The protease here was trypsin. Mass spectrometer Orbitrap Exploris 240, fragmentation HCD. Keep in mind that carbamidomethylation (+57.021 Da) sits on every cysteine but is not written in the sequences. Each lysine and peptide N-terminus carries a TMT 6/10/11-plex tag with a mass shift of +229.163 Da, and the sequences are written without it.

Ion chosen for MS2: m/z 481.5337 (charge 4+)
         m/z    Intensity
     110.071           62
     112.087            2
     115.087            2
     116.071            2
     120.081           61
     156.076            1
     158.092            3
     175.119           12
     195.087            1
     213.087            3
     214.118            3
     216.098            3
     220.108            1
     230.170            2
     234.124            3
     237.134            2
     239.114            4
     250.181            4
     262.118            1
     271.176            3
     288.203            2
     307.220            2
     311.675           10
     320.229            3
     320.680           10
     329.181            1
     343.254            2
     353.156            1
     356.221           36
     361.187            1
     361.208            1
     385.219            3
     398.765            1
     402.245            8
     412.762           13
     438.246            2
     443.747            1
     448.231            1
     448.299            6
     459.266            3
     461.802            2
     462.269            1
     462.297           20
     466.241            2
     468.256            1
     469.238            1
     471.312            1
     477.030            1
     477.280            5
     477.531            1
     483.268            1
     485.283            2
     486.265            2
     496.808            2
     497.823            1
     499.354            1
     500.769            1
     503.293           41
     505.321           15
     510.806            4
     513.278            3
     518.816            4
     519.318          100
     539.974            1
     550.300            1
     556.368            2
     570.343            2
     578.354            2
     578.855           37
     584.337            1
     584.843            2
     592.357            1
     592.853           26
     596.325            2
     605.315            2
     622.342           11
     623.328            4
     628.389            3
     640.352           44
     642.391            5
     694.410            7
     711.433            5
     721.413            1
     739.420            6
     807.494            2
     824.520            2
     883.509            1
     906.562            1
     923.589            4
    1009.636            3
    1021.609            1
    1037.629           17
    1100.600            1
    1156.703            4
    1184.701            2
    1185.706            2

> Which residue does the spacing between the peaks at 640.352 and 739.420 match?
The difference is 99.068, which corresponds to valine (V), residue mass 99.068.

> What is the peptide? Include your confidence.
IRPDIVNFVHTNLR
ID confidence: near certain, 99%

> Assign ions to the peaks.
  519.318 b7^2
  110.071 immonium H
  120.081 immonium F
  640.352 y5
  503.293 y4
  356.221 b4^2
  592.853 b8^2
  462.297 b6^2
  1037.629 b7
  412.762 b5^2
  175.119 y1
  622.342 y5-18
  311.675 y5-18^2
  320.680 y5^2
  402.245 y3
  694.410 b4-17
  739.420 y6
  642.391 b9^2
  477.280 parent-17^4
  711.433 b4
  250.181 b2^2
  1156.703 a8
  510.806 b7-17^2
  923.589 b6
  623.328 y5-17
  239.114 int HT
  158.092 y1-17
  216.098 int TN
  234.124 int NF-28
  385.219 y3-17
  214.118 int VN
  213.087 int PD
  1009.636 a7
  271.176 y2-17
  485.283 y4-18
  1185.706 b8 13C
  112.087 immonium R-17
  288.203 y2
  824.520 b5
  1184.701 b8
  807.494 b5-17
  343.254 b1
  486.265 y4-17
  237.134 int VH
  466.241 int HTNL
  230.170 whole tag
  353.156 int HTN
  721.413 y6-18
  443.747 y7^2
  550.300 y9^2
  477.531 parent-17^4 13C
  477.030 parent-18^4
  361.187 int VNF
  906.562 b6-17
  361.208 y6-18^2
  499.354 b2
  584.337 b8-17^2
  329.181 int TNL
  500.769 y8^2
  262.118 int NF

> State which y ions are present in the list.
y1, y2, y3, y4, y5, y6, y7, y8 and y9.

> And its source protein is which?
Large ribosomal subunit protein uL4 (Rpl4, Q9D8E6), residues 32 to 45.

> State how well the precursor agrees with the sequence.
Referenced to the computed m/z of 481.5336, the error is +0.2 ppm.

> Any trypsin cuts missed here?
There are none.